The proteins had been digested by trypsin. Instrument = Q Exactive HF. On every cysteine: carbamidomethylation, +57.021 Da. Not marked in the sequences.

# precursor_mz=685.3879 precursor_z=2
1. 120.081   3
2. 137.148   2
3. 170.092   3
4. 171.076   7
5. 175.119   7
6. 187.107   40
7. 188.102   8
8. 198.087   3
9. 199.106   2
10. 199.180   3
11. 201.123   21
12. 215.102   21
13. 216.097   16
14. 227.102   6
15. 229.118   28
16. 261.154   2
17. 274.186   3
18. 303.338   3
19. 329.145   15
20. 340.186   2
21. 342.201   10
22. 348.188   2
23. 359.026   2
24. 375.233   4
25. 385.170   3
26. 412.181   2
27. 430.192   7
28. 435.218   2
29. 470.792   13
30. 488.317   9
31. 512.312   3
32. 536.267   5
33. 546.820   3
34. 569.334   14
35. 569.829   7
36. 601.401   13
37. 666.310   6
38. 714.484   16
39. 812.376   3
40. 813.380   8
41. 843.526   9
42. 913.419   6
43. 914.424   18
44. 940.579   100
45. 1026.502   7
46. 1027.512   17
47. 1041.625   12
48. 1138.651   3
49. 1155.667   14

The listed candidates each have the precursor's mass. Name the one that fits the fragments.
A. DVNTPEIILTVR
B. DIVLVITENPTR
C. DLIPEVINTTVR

Pick A, DVNTPEIILTVR. The matched b and y ions number 14 for A, 2 for B and 5 for C.

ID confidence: confident, 99%
Fragment assignments: 175.119 = y1, 187.107 = a2, 188.102 = int. NT-CO, 198.087 = int. NT-H2O, 199.106 = int. TP, 201.123 = int. TV, 215.102 = b2, 216.097 = int. NT, 227.102 = int. PE, 274.186 = y2, 329.145 = b3, 340.186 = int. PEI, 375.233 = y3, 412.181 = b4-H2O, 430.192 = b4, 470.792 = y8++, 488.317 = y4, 512.312 = y9-H2O++, 569.334 = y10-H2O++, 569.829 = y10-NH3++, 601.401 = y5, 714.484 = y6, 843.526 = y7, 940.579 = y8, 1041.625 = y9, 1138.651 = y10-NH3, 1155.667 = y10